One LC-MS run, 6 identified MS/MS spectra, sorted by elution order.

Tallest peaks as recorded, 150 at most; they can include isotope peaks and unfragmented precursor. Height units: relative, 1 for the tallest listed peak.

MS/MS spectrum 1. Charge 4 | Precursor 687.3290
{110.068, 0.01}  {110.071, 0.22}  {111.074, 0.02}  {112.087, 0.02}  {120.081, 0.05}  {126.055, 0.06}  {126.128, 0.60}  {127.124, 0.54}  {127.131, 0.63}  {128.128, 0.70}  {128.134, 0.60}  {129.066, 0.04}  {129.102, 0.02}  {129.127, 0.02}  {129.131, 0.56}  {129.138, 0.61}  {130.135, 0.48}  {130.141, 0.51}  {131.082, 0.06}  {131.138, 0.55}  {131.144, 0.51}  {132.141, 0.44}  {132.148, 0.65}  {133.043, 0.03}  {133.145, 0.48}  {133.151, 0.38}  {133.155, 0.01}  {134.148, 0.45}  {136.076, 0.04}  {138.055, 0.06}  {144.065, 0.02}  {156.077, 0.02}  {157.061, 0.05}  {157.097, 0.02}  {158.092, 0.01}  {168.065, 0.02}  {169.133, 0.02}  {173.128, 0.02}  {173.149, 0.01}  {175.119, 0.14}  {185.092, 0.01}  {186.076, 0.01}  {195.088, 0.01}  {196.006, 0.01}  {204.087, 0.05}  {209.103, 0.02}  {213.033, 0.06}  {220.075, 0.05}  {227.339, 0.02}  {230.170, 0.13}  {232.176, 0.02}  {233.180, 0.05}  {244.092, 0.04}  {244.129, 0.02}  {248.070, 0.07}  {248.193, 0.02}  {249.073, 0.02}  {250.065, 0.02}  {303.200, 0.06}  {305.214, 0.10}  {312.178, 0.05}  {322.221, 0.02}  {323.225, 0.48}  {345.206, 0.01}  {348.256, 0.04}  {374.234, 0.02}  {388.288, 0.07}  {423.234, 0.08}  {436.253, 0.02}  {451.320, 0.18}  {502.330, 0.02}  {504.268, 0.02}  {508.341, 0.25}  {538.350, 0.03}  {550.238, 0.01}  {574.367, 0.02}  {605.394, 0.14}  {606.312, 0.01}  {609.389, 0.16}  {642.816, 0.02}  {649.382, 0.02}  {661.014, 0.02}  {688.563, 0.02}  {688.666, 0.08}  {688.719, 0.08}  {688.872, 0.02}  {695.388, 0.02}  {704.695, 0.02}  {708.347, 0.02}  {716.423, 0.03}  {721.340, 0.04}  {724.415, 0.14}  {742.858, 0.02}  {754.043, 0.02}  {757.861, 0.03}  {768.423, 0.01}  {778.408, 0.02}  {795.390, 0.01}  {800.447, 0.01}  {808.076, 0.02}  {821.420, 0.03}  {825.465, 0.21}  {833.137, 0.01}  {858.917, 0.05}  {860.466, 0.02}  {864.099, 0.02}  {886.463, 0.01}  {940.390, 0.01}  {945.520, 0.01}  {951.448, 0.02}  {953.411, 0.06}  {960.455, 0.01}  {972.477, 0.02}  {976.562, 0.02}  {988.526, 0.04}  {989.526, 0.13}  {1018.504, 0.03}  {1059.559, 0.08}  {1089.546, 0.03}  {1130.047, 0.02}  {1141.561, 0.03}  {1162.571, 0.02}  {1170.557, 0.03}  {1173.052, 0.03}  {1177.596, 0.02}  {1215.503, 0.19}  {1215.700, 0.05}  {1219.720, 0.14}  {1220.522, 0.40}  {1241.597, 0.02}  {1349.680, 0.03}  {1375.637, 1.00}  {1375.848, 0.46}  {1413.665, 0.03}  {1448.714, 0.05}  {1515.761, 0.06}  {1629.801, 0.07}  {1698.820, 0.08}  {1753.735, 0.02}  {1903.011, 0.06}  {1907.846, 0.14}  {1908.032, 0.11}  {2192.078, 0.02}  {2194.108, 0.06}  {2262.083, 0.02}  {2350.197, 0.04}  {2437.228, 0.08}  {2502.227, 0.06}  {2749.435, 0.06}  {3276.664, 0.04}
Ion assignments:
- 110.071: immonium H
- 111.074: immonium H 13C
- 120.081: immonium F
- 126.128: tag reporter
- 127.124: tag reporter
- 127.131: tag reporter
- 128.128: tag reporter
- 128.134: tag reporter
- 129.127: tag reporter
- 129.131: tag reporter
- 129.138: tag reporter
- 130.135: tag reporter
- 130.141: tag reporter
- 131.138: tag reporter
- 131.144: tag reporter
- 132.141: tag reporter
- 132.148: tag reporter
- 133.043: immonium C(cam)
- 133.145: tag reporter
- 133.151: tag reporter
- 133.155: tag reporter
- 134.148: tag reporter
- 136.076: immonium Y
- 305.214: whole tag
- 451.320: y1
- 508.341: y2
- 609.389: y3
- 724.415: y4
- 825.465: y5
- 988.526: y6
- 1059.559: y7
First choice: [+304.2071]-SC[+57.0215]SGVM[+15.9949]EFSTSGHAYTDTGK[+304.2071]
Probability correct: 0.90
Formula: C103[13C]14H182N26[15N]4O41S2
Protein: Isoform 2 of Non-selective voltage-gated ion channel VDAC3 (Vdac3, Q9R1Z0-2)
Taxon: Rattus norvegicus
Order not fixed by the main ion series: S1-H13

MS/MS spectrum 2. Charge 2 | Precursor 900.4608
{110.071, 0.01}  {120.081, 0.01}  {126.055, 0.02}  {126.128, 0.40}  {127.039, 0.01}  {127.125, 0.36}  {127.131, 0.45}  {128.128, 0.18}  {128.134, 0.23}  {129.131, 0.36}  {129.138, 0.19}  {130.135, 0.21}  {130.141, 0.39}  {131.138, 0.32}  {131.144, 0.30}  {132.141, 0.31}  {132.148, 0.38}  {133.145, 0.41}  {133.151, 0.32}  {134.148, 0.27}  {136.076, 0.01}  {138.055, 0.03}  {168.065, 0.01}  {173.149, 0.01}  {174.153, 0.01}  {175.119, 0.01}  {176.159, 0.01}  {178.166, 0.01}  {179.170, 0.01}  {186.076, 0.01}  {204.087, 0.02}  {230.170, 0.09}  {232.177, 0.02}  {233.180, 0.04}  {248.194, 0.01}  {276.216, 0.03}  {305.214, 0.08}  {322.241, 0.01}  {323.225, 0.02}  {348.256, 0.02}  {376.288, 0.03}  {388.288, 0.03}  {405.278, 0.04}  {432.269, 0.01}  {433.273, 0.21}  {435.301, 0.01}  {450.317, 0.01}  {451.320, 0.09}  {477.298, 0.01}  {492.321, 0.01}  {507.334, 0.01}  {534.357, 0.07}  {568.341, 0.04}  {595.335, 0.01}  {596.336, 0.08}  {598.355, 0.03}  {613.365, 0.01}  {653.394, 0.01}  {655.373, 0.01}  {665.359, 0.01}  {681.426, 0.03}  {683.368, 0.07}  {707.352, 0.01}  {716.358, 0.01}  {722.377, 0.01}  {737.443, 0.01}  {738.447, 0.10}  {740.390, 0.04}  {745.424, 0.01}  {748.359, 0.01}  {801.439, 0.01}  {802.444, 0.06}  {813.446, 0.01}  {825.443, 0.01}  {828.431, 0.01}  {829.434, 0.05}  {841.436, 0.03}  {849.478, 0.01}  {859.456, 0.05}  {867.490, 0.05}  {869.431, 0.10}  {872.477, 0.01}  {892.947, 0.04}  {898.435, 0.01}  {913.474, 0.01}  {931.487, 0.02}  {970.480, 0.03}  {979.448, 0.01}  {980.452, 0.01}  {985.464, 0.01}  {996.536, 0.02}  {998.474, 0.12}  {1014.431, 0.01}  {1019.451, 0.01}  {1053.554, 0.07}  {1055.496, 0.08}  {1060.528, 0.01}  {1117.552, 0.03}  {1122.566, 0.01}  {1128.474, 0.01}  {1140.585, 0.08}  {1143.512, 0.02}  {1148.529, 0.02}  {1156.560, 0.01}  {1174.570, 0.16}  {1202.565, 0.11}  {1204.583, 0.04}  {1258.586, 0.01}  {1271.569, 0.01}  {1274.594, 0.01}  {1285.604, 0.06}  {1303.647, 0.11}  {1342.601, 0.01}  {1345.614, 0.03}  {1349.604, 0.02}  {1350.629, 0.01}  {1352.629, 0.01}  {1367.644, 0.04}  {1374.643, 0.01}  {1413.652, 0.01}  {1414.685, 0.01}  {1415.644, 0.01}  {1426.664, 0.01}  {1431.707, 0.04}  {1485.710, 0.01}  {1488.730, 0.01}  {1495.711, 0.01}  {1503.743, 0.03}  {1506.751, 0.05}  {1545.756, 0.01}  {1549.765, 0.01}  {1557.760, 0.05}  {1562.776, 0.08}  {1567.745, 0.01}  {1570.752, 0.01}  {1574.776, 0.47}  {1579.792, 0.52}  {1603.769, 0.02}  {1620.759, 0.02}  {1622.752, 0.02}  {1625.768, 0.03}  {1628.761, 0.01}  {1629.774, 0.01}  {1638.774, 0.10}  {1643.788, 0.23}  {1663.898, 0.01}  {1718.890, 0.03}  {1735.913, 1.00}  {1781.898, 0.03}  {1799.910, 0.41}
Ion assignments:
- 120.081: immonium F
- 126.128: tag reporter
- 127.125: tag reporter
- 127.131: tag reporter
- 128.128: tag reporter
- 128.134: tag reporter
- 129.131: tag reporter
- 129.138: tag reporter
- 130.135: tag reporter
- 130.141: tag reporter
- 131.138: tag reporter
- 131.144: tag reporter
- 132.141: tag reporter
- 132.148: tag reporter
- 133.145: tag reporter
- 133.151: tag reporter
- 134.148: tag reporter
- 136.076: immonium Y
- 305.214: whole tag
- 405.278: a1
- 433.273: b1
- 451.320: y1
- 534.357: y2-CH4SO
- 568.341: a2
- 596.336: b2
- 598.355: y2
- 655.373: a3
- 665.359: b3-H2O
- 681.426: y3-CH4SO
- 683.368: b3
- 722.377: b4-H2O
- 738.447: y4-CH4SO
- 740.390: b4
- 745.424: y3
- 802.444: y4
- 841.436: a5
- 867.490: y5-CH4SO
- 869.431: b5
- 913.474: y5-H2O
- 931.487: y5
- 970.480: a6
- 996.536: y6-CH4SO
- 998.474: b6
- 1053.554: y7-CH4SO
- 1055.496: b7
- 1060.528: y6
- 1117.552: y7
- 1140.585: y8-CH4SO
- 1174.570: a8
- 1202.565: b8
- 1204.583: y8
- 1285.604: b9-CH4SO
- 1303.647: y9-CH4SO
- 1349.604: b9
- 1350.629: y9-NH3
- 1367.644: y9
- 1799.910: precursor
First choice: [+304.2071]-QYSGEEGFM[+15.9949]K[+304.2071]
Probability correct: 0.99
Formula: C67[13C]14H124N14[15N]4O25S
Protein: Unconventional myosin-Va (Myo5a, Q9QYF3)
Taxon: Rattus norvegicus
Order not fixed by the main ion series: none

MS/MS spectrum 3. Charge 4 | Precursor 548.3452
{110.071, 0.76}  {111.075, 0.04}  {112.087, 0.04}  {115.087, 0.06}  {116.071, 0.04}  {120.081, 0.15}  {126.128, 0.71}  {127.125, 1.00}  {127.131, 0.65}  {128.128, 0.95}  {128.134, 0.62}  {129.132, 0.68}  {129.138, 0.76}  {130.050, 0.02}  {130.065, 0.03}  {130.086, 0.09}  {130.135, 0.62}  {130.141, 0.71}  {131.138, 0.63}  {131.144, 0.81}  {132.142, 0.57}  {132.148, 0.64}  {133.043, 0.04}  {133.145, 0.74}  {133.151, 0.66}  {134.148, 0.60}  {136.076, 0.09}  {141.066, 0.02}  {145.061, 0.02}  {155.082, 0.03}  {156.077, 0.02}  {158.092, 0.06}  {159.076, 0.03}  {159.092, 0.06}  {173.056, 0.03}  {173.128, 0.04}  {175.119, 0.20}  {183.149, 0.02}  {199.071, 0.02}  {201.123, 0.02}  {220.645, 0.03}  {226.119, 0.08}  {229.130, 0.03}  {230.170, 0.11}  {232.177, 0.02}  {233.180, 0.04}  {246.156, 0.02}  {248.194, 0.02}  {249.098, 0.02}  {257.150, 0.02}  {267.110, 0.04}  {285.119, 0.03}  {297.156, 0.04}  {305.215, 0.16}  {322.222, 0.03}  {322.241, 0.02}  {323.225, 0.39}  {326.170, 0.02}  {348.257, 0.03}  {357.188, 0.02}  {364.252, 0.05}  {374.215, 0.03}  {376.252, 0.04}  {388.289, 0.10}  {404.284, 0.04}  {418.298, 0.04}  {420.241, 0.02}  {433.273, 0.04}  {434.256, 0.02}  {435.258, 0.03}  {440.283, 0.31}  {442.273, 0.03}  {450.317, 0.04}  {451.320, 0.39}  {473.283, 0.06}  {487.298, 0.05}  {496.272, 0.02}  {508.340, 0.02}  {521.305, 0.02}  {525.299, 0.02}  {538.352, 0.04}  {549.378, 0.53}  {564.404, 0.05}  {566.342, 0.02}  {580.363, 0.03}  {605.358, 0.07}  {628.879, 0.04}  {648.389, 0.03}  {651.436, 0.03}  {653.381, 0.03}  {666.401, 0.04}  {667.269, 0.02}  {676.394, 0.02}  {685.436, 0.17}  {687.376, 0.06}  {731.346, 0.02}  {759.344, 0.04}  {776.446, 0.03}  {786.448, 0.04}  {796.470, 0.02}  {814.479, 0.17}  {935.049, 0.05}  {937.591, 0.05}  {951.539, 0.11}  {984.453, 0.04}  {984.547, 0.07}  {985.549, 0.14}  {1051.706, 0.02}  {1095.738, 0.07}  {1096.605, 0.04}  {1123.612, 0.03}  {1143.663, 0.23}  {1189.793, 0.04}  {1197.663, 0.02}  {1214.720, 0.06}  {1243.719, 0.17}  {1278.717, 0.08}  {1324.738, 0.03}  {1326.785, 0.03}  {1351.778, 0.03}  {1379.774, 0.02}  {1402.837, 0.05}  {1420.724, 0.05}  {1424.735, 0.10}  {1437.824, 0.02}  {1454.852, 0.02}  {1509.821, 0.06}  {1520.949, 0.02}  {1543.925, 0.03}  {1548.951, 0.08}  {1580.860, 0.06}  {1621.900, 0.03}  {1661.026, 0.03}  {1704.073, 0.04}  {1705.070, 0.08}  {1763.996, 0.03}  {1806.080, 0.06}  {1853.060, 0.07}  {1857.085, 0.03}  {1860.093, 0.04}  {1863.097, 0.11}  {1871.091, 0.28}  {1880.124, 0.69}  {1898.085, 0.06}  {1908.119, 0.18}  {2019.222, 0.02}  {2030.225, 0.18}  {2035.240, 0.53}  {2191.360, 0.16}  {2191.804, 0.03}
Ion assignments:
- 112.087: immonium R-NH3
- 126.128: tag reporter
- 127.125: tag reporter
- 127.131: tag reporter
- 128.128: tag reporter
- 128.134: tag reporter
- 129.132: tag reporter
- 129.138: tag reporter
- 130.135: tag reporter
- 130.141: tag reporter
- 131.138: tag reporter
- 131.144: tag reporter
- 132.142: tag reporter
- 132.148: tag reporter
- 133.145: tag reporter
- 133.151: tag reporter
- 134.148: tag reporter
- 158.092: y1-NH3
- 175.119: y1
- 229.130: y2-NH3
- 246.156: y2
- 305.215: whole tag
- 357.188: y3-NH3
- 374.215: y3
- 487.298: y4
- 687.376: y6
- 786.448: y7
- 984.547: y9
- 1123.612: y10-NH3
- 1189.793: b5-NH3
- 1704.073: b10
- 1705.070: b10 13C
First choice: [+304.2071]-K[+304.2071]LSLRPTVAELQAR
Probability correct: 0.90
Formula: C85[13C]14H174N24[15N]4O26
Protein: Phosphatase and actin regulator (Phactr2, A0A8I5ZSY0)
Taxon: Rattus norvegicus
Order not fixed by the main ion series: K1-R5, P6-T7, A9-E10

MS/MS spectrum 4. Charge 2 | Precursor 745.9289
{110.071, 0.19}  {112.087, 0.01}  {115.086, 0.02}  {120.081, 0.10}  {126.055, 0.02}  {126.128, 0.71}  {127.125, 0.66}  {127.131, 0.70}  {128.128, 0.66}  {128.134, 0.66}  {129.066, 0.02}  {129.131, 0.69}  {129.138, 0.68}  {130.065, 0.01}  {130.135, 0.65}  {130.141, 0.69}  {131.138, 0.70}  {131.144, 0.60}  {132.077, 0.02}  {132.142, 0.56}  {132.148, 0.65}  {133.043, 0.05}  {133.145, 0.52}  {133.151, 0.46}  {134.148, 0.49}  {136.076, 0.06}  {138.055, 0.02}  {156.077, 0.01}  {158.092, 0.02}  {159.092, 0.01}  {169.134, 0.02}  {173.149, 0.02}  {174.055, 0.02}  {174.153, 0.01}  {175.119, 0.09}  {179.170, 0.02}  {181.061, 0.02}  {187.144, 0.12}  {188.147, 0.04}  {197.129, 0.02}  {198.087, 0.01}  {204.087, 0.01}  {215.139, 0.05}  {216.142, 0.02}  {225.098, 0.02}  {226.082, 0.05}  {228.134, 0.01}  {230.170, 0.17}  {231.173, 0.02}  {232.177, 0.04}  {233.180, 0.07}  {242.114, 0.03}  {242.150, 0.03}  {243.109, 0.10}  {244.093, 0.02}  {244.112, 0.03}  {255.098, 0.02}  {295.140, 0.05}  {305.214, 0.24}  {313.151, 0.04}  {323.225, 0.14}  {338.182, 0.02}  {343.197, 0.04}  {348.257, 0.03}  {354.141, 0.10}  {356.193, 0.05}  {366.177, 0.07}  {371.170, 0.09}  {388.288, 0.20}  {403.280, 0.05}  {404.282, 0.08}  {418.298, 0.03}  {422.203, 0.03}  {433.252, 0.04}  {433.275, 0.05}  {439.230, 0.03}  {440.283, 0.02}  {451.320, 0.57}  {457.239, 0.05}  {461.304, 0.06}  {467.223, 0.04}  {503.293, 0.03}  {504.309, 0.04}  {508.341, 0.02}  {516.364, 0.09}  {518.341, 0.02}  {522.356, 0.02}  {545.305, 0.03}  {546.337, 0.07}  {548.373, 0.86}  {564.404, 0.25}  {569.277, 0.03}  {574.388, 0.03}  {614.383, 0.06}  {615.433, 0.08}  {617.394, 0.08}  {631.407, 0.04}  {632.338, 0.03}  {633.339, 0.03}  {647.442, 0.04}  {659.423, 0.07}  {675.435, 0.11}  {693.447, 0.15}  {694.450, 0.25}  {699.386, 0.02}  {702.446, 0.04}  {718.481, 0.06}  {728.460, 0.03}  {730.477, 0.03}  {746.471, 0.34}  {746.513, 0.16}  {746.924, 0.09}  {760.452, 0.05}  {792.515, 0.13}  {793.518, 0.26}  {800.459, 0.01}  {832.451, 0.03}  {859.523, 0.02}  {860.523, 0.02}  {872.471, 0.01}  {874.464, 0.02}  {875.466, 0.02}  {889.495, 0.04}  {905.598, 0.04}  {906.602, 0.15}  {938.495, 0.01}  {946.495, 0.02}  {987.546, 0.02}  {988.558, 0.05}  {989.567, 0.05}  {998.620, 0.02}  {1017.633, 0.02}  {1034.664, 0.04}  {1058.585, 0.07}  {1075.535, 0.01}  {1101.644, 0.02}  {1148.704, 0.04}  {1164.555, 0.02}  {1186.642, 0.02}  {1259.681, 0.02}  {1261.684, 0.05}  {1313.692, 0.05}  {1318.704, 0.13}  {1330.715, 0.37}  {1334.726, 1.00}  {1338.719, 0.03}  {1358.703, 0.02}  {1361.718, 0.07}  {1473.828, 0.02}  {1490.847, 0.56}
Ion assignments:
- 112.087: immonium R-NH3
- 126.128: tag reporter
- 127.125: tag reporter
- 127.131: tag reporter
- 128.128: tag reporter
- 128.134: tag reporter
- 129.131: tag reporter
- 129.138: tag reporter
- 130.135: tag reporter
- 130.141: tag reporter
- 131.138: tag reporter
- 131.144: tag reporter
- 132.142: tag reporter
- 132.148: tag reporter
- 133.145: tag reporter
- 133.151: tag reporter
- 134.148: tag reporter
- 158.092: y1-NH3
- 175.119: y1
- 305.214: whole tag
- 433.275: b1
- 503.293: y4
- 504.309: b2
- 617.394: b3
- 632.338: y5
- 730.477: b4
- 859.523: b5
- 874.464: y7
- 987.546: y8
- 988.558: b6
- 989.567: b6 13C
- 1058.585: y9
- 1101.644: b7
- 1490.847: precursor
First choice: [+304.2071]-QAIIEELNTR
Probability correct: 0.90
Formula: C58[13C]7H112N16[15N]2O21
Order not fixed by the main ion series: N8-T9

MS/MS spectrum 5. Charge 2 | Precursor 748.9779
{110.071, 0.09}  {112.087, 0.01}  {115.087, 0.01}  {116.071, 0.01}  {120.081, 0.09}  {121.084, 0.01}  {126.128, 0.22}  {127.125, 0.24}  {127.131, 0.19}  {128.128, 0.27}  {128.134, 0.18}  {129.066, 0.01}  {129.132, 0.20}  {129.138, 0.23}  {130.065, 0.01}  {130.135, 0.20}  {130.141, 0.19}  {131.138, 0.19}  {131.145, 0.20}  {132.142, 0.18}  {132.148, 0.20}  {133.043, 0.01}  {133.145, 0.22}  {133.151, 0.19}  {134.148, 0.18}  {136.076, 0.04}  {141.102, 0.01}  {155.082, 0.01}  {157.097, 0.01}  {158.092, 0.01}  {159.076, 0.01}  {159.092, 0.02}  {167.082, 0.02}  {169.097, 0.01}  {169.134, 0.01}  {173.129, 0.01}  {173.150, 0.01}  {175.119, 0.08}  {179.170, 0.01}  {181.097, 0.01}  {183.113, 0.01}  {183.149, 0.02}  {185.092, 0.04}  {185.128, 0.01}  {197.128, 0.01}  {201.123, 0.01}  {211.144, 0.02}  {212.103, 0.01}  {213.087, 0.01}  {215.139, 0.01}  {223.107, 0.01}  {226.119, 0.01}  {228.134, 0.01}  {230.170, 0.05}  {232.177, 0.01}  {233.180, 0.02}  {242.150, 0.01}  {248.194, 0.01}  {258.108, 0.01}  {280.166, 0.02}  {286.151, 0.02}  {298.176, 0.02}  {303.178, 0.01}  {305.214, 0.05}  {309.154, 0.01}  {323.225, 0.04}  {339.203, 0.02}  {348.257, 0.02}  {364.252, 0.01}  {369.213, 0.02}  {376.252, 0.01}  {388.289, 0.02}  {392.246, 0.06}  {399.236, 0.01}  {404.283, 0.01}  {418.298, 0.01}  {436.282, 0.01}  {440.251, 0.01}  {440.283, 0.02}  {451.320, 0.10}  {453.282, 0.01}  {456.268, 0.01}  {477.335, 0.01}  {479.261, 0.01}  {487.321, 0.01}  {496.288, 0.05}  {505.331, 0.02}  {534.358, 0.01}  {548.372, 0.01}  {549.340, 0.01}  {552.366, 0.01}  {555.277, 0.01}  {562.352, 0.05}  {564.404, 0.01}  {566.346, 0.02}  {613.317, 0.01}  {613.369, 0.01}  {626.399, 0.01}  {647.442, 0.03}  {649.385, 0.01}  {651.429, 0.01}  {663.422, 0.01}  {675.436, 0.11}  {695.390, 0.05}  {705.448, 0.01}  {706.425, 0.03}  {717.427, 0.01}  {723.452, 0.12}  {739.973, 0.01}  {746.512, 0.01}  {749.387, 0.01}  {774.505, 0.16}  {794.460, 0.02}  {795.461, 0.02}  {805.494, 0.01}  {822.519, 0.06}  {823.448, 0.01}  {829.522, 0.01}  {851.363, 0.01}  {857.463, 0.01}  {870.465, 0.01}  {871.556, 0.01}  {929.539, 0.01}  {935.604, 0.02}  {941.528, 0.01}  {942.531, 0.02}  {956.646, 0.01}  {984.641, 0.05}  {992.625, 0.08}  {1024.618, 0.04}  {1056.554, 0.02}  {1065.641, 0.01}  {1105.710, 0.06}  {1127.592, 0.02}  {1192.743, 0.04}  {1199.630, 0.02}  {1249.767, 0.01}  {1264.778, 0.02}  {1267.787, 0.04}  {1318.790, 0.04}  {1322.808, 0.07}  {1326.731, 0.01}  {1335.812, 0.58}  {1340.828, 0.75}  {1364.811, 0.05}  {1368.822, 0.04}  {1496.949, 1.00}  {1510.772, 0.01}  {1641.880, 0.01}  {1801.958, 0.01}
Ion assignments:
- 112.087: immonium R-NH3
- 126.128: tag reporter
- 127.125: tag reporter
- 127.131: tag reporter
- 128.128: tag reporter
- 128.134: tag reporter
- 129.132: tag reporter
- 129.138: tag reporter
- 130.135: tag reporter
- 130.141: tag reporter
- 131.138: tag reporter
- 131.145: tag reporter
- 132.142: tag reporter
- 132.148: tag reporter
- 133.145: tag reporter
- 133.151: tag reporter
- 134.148: tag reporter
- 158.092: y1-NH3
- 175.119: y1
- 286.151: y2-NH3
- 303.178: y2
- 305.214: whole tag
- 339.203: PLQ internal
- 364.252: a1
- 392.246: b1
- 399.236: y3-NH3
- 477.335: a2
- 487.321: b2-H2O
- 496.288: y4-NH3
- 505.331: b2
- 534.358: a3
- 549.340: PLPLQ internal
- 562.352: b3
- 626.399: y5
- 647.442: a4
- 675.436: b4
- 706.425: y6-NH3
- 723.452: y6
- 739.973: precursor-H2O 2+
- 746.512: a5
- 774.505: b5
- 805.494: y7-NH3
- 822.519: y7
- 871.556: b6
- 935.604: y8
- 956.646: a7
- 984.641: b7
- 992.625: y9
- 1105.710: y10
- 1496.949: precursor
First choice: [+304.2071]-SLGIVPLPLQR
Probability correct: 0.99
Formula: C63[13C]7H122N16[15N]2O17
Protein: Microtubule-associated protein 1S (Map1s, P0C5W1)
Taxon: Rattus norvegicus
Order not fixed by the main ion series: P8-L9

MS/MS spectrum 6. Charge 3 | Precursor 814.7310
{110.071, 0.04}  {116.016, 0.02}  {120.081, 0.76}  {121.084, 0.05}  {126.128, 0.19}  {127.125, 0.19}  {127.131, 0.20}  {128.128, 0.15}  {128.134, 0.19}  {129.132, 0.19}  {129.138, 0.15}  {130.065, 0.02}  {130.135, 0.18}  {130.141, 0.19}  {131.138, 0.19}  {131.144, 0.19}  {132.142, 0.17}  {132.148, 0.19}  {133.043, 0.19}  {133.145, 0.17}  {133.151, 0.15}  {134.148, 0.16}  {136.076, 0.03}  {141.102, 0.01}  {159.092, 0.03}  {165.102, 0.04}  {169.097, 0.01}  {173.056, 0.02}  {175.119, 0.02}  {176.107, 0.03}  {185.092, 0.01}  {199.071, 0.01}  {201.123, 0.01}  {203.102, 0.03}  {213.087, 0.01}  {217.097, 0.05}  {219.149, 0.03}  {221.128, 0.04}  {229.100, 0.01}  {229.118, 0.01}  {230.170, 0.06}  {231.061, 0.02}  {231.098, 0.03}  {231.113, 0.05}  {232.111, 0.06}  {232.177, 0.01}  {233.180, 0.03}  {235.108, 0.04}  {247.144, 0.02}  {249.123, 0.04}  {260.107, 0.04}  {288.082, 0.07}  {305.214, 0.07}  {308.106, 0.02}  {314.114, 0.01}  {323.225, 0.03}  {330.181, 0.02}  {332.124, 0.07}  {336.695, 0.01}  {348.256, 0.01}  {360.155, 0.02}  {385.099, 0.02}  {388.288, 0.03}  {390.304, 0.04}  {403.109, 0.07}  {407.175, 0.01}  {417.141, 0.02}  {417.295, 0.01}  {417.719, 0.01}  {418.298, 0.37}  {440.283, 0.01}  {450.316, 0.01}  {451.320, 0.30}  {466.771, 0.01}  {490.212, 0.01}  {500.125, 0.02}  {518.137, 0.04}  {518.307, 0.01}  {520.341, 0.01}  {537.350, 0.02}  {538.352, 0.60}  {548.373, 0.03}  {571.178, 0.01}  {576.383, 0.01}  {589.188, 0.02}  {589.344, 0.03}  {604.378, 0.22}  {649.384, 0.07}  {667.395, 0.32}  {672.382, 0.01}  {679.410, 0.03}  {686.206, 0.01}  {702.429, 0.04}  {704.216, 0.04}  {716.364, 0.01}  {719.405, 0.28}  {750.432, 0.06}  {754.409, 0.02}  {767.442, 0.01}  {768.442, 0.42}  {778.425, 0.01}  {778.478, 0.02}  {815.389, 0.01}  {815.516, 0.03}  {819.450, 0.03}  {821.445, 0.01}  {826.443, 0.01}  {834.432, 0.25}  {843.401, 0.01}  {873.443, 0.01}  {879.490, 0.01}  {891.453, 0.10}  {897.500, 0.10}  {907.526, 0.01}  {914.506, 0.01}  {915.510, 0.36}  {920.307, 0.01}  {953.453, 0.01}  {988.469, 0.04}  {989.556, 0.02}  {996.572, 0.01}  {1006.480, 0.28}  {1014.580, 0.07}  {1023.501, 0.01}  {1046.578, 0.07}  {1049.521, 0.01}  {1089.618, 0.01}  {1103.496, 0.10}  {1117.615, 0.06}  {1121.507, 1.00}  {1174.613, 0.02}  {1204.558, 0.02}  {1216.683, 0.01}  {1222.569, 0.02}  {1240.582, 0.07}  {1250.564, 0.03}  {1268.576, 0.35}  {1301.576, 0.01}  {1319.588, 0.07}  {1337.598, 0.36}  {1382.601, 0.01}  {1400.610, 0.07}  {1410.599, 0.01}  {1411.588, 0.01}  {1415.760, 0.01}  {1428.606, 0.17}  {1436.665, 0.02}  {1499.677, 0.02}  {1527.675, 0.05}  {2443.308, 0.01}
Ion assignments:
- 120.081: immonium F
- 121.084: immonium F 13C
- 126.128: tag reporter
- 127.125: tag reporter
- 127.131: tag reporter
- 128.128: tag reporter
- 128.134: tag reporter
- 129.132: tag reporter
- 129.138: tag reporter
- 130.135: tag reporter
- 130.141: tag reporter
- 131.138: tag reporter
- 131.144: tag reporter
- 132.142: tag reporter
- 132.148: tag reporter
- 133.043: immonium C(cam)
- 133.145: tag reporter
- 133.151: tag reporter
- 134.148: tag reporter
- 159.092: immonium W
- 173.056: DG internal
- 203.102: TE-CO internal
- 213.087: TE-H2O internal
- 219.149: VF-CO internal
- 221.128: FT-CO internal
- 231.061: DD internal
- 231.098: TE internal
- 231.113: FT-H2O internal
- 232.111: C[+57.0215]V-CO internal
- 247.144: VF internal
- 249.123: FT internal
- 260.107: C[+57.0215]V internal
- 288.082: DDG internal
- 305.214: whole tag
- 308.106: FC[+57.0215] internal
- 390.304: a1
- 403.109: DDGD internal
- 407.175: FC[+57.0215]V internal
- 417.141: WDD internal
- 418.298: b1
- 451.320: y1
- 520.341: y2-H2O
- 538.352: y2
- 576.383: a2
- 604.378: b2
- 649.384: y3-H2O
- 667.395: y3
- 719.405: b3
- 750.432: y4-H2O
- 768.442: y4
- 834.432: b4
- 873.443: b5-H2O
- 891.453: b5
- 897.500: y5-H2O
- 915.510: y5
- 988.469: b6-H2O
- 996.572: y6-H2O
- 1006.480: b6
- 1014.580: y6
- 1103.496: b7-H2O
- 1121.507: b7
- 1174.613: y7
- 1240.582: a8
- 1250.564: b8-H2O
- 1268.576: b8
- 1400.610: a9
- 1410.599: b9-H2O
- 1428.606: b9
- 1499.677: a10
- 1527.675: b10
First choice: [+304.2071]-IWDDGDDFC[+57.0215]VFTESK[+304.2071]
Probability correct: 0.99
Formula: C97[13C]14H162N20[15N]4O35S
Protein: RNA helicase (Dhx57, A0A0G2JZH9)
Taxon: Rattus norvegicus
Order not fixed by the main ion series: none

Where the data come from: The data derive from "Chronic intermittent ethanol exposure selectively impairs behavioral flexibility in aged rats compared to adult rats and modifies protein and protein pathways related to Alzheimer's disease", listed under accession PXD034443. The sample comes from Rattus norvegicus. Conditions of this sample: material: hippocampus; time: young adult (8 weeks old at start); tmt mix: ethanol gavage and water gavage rats; fraction: 21. Digestion: trypsin. Measurements were performed with Q Exactive HF as the instrument.